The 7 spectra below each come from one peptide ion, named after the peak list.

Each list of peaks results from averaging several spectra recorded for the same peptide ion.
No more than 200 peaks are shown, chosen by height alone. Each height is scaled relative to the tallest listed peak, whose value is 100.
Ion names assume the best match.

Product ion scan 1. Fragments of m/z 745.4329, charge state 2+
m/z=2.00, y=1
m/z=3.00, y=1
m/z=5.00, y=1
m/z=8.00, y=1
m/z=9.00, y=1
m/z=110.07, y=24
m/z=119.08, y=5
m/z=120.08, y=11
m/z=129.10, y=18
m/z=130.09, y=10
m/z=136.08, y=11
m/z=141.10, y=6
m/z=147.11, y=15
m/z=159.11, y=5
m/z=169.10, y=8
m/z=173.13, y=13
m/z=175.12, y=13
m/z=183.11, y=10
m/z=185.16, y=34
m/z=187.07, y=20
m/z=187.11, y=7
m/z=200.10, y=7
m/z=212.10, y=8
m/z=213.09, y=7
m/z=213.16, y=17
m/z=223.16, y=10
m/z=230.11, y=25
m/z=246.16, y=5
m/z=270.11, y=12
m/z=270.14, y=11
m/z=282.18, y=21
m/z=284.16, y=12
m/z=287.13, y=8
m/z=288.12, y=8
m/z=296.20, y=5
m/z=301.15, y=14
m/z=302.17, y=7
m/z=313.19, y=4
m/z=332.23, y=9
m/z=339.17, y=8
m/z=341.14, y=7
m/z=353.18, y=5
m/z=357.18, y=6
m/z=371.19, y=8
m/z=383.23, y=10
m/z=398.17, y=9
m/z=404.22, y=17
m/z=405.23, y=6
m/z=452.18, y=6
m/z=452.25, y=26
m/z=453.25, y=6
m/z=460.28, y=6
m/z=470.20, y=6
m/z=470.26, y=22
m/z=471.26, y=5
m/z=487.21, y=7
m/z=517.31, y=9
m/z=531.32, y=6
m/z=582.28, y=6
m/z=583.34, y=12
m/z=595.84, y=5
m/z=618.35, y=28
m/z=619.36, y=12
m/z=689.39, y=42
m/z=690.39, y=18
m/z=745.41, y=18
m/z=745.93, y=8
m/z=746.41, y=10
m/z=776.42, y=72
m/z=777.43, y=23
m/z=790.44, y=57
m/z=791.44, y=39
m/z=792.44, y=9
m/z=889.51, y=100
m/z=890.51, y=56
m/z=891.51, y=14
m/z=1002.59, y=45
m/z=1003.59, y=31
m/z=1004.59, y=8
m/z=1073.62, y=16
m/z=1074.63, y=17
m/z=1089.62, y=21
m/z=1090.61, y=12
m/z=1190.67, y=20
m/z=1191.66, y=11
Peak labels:
- 147.11: y1
- 332.23: y3
- 460.28: y4
- 531.32: y5
- 618.35: y6
- 689.39: y7
- 776.42: y8
- 889.51: y9
- 1002.59: y10
- 1089.62: y11
- 1190.67: y12
- 595.84: y12++
- 129.10: y1-H2O
- 130.09: y1-NH3
- 183.11: b2-H2O
- 282.18: b3-H2O
- 383.23: b4-H2O
- 470.26: b5-H2O
- 583.34: b6-H2O
- 173.13: a2
- 159.11: int SV-CO
- 169.10: int SV-H2O
- 187.11: int SV
- 200.10: int AQ
- 212.10: int ASA-H2O
- 230.11: int ASA
- 284.16: int TSL-H2O
- 287.13: int SAQ
- 302.17: int TSL
- 471.26: b5-H2O iso1
- 619.36: y6 iso1
- 690.39: y7 iso1
- 777.43: y8 iso1
- 890.51: y9 iso1
- 891.51: y9 iso2
- 1003.59: y10 iso1
- 1004.59: y10 iso2
- 1090.61: y11 iso1
- 1191.66: y12 iso1
Peptide call: ISVTSLISASAQGKK (confidence 99%)

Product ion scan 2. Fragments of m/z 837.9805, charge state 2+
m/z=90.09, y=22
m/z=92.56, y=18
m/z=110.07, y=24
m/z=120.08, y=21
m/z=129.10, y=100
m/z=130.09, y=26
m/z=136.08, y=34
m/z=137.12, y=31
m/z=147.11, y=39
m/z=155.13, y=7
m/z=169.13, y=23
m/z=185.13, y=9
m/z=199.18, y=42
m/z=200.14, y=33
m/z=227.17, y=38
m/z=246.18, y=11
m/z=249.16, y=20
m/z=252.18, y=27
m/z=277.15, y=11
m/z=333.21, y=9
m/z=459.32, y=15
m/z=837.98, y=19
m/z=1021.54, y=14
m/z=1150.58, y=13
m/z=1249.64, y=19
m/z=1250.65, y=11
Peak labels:
- 147.11: y1
- 246.18: y2
- 333.21: y3
- 1021.54: y9
- 1150.58: y10
- 1249.64: y11
- 227.17: b2
- 129.10: y1-H2O
- 130.09: y1-NH3
- 199.18: a2
- 837.98: prec++
- 120.08: imm. F
- 1250.65: y11 iso1
Peptide call: ILAKVESRNPSFSVK (confidence 99%)

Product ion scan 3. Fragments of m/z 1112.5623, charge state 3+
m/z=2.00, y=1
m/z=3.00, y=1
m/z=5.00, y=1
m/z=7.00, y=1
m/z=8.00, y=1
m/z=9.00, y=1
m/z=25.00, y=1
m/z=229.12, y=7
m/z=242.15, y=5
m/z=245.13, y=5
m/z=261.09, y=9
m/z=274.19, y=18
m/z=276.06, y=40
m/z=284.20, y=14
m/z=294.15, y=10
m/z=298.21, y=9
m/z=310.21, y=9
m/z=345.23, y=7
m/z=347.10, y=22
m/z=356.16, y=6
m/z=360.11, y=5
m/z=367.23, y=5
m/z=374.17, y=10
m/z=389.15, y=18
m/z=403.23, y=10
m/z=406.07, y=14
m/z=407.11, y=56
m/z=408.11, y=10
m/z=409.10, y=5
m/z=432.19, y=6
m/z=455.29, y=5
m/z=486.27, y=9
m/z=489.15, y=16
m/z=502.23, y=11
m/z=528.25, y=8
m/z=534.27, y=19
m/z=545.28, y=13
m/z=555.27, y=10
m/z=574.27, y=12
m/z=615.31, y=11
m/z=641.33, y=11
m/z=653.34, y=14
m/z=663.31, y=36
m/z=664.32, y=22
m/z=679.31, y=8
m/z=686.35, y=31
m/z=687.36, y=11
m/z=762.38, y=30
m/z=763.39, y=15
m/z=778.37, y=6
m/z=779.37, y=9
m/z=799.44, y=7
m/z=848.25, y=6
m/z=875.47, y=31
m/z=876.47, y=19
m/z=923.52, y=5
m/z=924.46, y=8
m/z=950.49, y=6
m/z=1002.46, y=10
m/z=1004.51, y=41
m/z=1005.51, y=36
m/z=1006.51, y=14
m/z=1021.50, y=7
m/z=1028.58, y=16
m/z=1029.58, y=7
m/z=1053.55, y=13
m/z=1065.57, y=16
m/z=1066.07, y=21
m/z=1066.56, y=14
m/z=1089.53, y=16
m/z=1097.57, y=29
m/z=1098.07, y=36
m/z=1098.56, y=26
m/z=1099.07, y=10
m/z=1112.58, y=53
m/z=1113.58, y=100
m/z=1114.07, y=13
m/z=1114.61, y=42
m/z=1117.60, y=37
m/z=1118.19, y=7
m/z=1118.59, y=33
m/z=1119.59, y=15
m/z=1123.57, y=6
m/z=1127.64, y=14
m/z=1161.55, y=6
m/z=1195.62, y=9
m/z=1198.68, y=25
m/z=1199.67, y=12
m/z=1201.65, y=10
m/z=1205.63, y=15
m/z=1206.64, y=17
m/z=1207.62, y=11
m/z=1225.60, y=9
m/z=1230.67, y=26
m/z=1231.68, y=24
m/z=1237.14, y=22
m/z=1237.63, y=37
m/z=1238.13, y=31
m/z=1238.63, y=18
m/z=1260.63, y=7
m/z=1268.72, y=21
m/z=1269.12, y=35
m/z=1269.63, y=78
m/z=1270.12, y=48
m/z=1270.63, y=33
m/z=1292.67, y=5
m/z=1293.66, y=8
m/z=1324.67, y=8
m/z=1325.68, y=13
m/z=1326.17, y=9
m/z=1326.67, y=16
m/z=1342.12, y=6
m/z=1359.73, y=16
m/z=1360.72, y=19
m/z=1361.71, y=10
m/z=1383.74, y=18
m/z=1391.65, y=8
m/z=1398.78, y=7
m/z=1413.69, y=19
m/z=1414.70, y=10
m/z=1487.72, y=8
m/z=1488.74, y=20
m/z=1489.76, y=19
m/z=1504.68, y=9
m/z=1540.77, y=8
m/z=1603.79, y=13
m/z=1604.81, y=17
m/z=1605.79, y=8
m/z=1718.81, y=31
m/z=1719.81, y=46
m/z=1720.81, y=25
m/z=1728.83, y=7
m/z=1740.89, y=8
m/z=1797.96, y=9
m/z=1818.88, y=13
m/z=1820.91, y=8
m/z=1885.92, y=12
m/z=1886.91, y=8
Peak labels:
- 294.15: y2
- 1053.55: y8
- 1225.60: y10
- 1728.83: y14
- 1097.57: y19++
- 1269.12: y22++
- 1325.68: y23++
- 298.21: b3
- 686.35: b6
- 799.44: b7
- 1293.66: b23++
- 1820.91: y16-CH4SO
- 1065.57: y19-CH4SO++
- 1237.14: y22-CH4SO++
- 1260.63: y22-NH3++
- 555.27: b5-H2O
- 687.36: b6 iso1
- 1066.07: y19-CH4SO++ iso1
- 1066.56: y19-CH4SO++ iso2
- 1098.07: y19++ iso1
- 1098.56: y19++ iso2
- 1099.07: y19++ iso3
- 1237.63: y22-CH4SO++ iso1
- 1238.13: y22-CH4SO++ iso2
- 1238.63: y22-CH4SO++ iso3
- 1269.63: y22++ iso1
- 1270.12: y22++ iso2
- 1270.63: y22++ iso3
- 1326.17: y23++ iso1
- 1326.67: y23++ iso2
Peptide call: IIAC(cam)DLLPMDPIVGVDFLQGDFRDELVM(ox)K (confidence 90%)

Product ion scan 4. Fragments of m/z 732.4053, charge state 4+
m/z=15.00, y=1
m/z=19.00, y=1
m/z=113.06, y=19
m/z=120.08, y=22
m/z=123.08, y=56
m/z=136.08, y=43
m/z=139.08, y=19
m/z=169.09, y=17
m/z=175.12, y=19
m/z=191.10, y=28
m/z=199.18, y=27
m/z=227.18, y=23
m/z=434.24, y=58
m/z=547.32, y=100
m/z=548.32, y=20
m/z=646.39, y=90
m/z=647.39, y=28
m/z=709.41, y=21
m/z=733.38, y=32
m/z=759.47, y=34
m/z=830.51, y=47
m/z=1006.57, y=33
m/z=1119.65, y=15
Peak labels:
- 175.12: y1
- 434.24: y4
- 547.32: y5
- 646.39: y6
- 759.47: y7
- 830.51: y8
- 227.18: b2
- 709.41: b6
- 1006.57: b9
- 1119.65: b10
- 199.18: a2
- 548.32: y5 iso1
- 647.39: y6 iso1
Peptide call: ILLMHTPTVLTETVADTLM(ox)ALVLSTAR (confidence 90%)

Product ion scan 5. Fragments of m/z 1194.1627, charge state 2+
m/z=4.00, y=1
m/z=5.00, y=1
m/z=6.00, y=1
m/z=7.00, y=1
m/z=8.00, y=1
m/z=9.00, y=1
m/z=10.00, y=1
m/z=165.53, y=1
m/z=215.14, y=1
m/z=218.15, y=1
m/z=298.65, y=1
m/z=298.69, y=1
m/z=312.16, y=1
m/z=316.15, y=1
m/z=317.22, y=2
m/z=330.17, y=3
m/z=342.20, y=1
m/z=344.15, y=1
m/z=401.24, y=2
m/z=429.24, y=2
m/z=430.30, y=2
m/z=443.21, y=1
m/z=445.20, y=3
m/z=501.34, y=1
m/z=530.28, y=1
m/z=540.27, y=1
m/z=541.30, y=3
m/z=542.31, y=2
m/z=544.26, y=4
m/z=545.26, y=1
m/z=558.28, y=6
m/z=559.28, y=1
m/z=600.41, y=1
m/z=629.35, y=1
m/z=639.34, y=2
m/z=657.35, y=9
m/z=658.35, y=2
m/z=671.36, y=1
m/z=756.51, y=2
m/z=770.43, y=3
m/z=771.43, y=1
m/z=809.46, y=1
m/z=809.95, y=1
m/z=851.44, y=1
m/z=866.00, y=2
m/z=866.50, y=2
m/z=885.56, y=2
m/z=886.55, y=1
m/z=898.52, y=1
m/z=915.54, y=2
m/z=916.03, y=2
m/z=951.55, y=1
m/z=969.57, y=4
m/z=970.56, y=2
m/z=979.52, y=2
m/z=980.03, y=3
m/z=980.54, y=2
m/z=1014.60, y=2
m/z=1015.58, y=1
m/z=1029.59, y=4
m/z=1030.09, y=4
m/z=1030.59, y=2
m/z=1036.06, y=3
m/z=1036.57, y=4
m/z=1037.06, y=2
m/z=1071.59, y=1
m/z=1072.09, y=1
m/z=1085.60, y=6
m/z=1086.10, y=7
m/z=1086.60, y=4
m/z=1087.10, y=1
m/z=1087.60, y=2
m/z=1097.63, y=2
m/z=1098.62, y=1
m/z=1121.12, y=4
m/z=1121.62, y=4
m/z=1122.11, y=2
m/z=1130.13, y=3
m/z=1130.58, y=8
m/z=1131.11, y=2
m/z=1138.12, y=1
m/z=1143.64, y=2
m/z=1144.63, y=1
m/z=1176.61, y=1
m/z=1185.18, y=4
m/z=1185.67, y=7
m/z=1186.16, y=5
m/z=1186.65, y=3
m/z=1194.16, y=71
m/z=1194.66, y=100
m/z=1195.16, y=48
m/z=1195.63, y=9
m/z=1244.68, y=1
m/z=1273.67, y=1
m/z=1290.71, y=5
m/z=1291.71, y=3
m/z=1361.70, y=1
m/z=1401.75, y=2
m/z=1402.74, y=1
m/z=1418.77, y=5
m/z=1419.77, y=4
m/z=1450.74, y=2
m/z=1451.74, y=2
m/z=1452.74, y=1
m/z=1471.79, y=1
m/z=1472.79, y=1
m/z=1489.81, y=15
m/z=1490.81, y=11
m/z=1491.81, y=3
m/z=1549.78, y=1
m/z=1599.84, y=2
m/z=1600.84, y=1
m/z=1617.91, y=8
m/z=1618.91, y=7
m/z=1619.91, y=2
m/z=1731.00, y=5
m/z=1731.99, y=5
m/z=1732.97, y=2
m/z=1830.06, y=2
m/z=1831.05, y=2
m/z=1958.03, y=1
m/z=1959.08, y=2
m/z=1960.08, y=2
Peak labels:
- 218.15: y2
- 317.22: y3
- 430.30: y4
- 501.34: y5
- 600.41: y6
- 756.51: y7
- 885.56: y8
- 1014.60: y9
- 1143.64: y10
- 1290.71: y11
- 1418.77: y12
- 1489.81: y13
- 1617.91: y14
- 809.46: y14++
- 1731.00: y15
- 866.00: y15++
- 1830.06: y16
- 915.54: y16++
- 1029.59: y18++
- 215.14: b2
- 330.17: b3
- 429.24: b4
- 558.28: b5
- 657.35: b6
- 770.43: b7
- 969.57: b9
- 1097.63: b10
- 1958.03: b17
- 979.52: b17++
- 1036.06: b18++
- 1085.60: b19++
- 1121.12: b20++
- 1401.75: y12-NH3
- 1471.79: y13-H2O
- 312.16: b3-H2O
- 540.27: b5-H2O
- 639.34: b6-H2O
- 951.55: b9-H2O
- 401.24: a4
- 530.28: a5
- 629.35: a6
- 1185.67: prec-NH3++
- 1194.16: prec++
- 316.15: int TDV
- 342.20: int EVL
- 344.15: int DVE
- 443.21: int DVEV
- 445.20: int TDVE
- 559.28: b5 iso1
- 658.35: b6 iso1
- 771.43: b7 iso1
- 809.95: y14++ iso1
- 866.50: y15++ iso1
- 886.55: y8 iso1
- 916.03: y16++ iso1
- 970.56: b9 iso1
- 980.03: b17++ iso1
- 980.54: b17++ iso2
- 1030.09: y18++ iso1
- 1030.59: y18++ iso2
- 1036.57: b18++ iso1
- 1037.06: b18++ iso2
- 1086.10: b19++ iso1
- 1086.60: b19++ iso2
- 1087.10: b19++ iso3
- 1098.62: b10 iso1
- 1121.62: b20++ iso1
- 1122.11: b20++ iso2
- 1144.63: y10 iso1
- 1186.16: prec-NH3++ iso1
- 1186.65: prec-NH3++ iso2
- 1194.66: prec++ iso1
- 1195.16: prec++ iso2
- 1291.71: y11 iso1
- 1402.74: y12-NH3 iso1
- 1419.77: y12 iso1
- 1472.79: y13-H2O iso1
- 1490.81: y13 iso1
- 1491.81: y13 iso2
- 1618.91: y14 iso1
- 1619.91: y14 iso2
- 1731.99: y15 iso1
- 1732.97: y15 iso2
- 1831.05: y16 iso1
Peptide call: ITDVEVLKAQFEEERVALVAK (confidence 99%)

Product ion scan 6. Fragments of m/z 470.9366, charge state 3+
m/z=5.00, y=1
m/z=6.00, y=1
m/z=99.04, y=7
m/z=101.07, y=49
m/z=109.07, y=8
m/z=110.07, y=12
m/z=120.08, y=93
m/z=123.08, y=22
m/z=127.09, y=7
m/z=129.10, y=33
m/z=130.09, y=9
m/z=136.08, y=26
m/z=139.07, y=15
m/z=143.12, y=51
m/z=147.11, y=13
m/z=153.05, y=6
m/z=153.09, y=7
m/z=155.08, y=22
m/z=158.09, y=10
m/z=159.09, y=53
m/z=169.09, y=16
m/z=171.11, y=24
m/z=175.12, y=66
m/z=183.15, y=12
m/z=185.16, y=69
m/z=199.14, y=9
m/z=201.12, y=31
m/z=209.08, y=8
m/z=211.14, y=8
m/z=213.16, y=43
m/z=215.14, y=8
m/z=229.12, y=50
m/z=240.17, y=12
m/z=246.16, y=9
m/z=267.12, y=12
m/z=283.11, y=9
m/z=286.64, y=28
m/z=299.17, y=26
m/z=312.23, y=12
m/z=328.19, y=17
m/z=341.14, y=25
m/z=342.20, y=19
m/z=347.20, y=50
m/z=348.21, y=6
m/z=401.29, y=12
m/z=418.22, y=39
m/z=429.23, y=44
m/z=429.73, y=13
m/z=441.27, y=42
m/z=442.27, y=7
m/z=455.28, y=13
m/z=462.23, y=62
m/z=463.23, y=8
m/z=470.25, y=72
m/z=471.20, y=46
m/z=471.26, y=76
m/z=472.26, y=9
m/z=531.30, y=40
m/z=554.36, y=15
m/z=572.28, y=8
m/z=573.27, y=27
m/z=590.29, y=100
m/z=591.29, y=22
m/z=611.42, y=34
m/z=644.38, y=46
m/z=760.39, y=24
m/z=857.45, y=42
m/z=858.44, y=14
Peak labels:
- 175.12: y1
- 246.16: y2
- 347.20: y3
- 462.23: y4
- 590.29: y5
- 760.39: y7
- 857.45: y8
- 429.23: y8++
- 213.16: b2
- 312.23: b3
- 441.27: b4
- 554.36: b5
- 158.09: y1-NH3
- 572.28: y5-H2O
- 573.27: y5-NH3
- 286.64: y5-H2O++
- 185.16: a2
- 127.09: int PG-CO
- 143.12: int GI-CO
- 155.08: int PG
- 171.11: int GI
- 183.15: int LP-CO
- 199.14: int VV
- 201.12: int VE-CO
- 211.14: int LP
- 229.12: int VE
- 299.17: int GIQ
- 328.19: int VVE
- 342.20: int VEL
- 101.07: imm. Q
- 348.21: y3 iso1
- 429.73: y8++ iso1
- 442.27: b4 iso1
- 463.23: y4 iso1
- 591.29: y5 iso1
- 858.44: y8 iso1
Peptide call: IVVELPGIQDTAR (confidence 99%)

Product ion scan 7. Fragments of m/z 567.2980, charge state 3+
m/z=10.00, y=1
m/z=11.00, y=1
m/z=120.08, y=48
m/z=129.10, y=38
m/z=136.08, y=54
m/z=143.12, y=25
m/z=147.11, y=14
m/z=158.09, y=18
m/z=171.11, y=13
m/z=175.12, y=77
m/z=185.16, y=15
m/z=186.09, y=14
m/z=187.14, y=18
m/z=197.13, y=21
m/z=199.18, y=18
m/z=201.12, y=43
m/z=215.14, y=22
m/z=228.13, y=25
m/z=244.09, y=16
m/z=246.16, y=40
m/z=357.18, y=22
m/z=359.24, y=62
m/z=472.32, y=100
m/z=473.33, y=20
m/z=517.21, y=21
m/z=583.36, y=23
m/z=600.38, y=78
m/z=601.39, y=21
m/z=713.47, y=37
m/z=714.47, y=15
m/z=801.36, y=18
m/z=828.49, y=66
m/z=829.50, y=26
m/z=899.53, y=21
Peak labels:
- 175.12: y1
- 246.16: y2
- 359.24: y3
- 472.32: y4
- 600.38: y5
- 713.47: y6
- 828.49: y7
- 899.53: y8
- 228.13: b2
- 357.18: b3
- 517.21: b4
- 801.36: b7
- 158.09: y1-NH3
- 583.36: y5-NH3
- 186.09: int NA
- 244.09: int NE
- 473.33: y4 iso1
- 601.39: y5 iso1
- 714.47: y6 iso1
- 829.50: y7 iso1
Peptide call: INEC(cam)VNAADLQLLAR (confidence 99%)

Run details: Taxon: Escherichia coli. Fragmentation by HCD.